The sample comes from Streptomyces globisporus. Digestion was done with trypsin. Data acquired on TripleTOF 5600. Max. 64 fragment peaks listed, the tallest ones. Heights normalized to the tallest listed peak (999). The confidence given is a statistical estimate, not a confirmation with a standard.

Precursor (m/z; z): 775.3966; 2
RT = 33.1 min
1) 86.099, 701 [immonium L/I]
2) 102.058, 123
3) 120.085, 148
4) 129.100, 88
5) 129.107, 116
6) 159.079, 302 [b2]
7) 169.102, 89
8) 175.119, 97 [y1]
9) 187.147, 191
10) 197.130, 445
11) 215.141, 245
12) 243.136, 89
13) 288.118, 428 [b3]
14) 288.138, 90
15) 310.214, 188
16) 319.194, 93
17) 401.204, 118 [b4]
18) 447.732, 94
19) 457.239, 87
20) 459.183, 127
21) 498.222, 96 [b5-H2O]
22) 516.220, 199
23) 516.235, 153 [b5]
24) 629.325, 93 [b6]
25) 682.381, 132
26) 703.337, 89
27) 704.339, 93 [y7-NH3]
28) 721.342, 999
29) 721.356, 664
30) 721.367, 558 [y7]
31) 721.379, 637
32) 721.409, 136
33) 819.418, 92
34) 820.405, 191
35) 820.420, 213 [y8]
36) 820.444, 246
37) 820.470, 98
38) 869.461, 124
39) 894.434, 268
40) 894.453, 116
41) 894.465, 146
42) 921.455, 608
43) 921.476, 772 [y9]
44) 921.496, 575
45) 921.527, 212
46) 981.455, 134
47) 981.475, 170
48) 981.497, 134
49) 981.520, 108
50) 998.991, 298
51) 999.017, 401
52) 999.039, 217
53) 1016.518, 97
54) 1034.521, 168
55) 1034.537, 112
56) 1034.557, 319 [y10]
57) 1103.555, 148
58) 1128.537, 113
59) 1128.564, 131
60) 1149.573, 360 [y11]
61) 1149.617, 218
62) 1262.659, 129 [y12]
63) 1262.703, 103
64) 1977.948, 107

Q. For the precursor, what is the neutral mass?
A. With 1.00728 as the proton mass, (m/z − 1.00728) × 2 = 1548.779 Da.

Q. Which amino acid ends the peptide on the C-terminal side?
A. Arginine (R).

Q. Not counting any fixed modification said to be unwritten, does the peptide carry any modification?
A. No reportable modification.

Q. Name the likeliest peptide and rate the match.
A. TGELDITVPTFSGGR, near certain, 99%

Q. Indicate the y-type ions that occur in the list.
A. y1, y7, y8, y9, y10, y11 and y12.

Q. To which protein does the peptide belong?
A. C-domain type II peptide synthetase (Q8GMG2), residues 281 to 295.

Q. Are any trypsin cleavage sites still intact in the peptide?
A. No, none.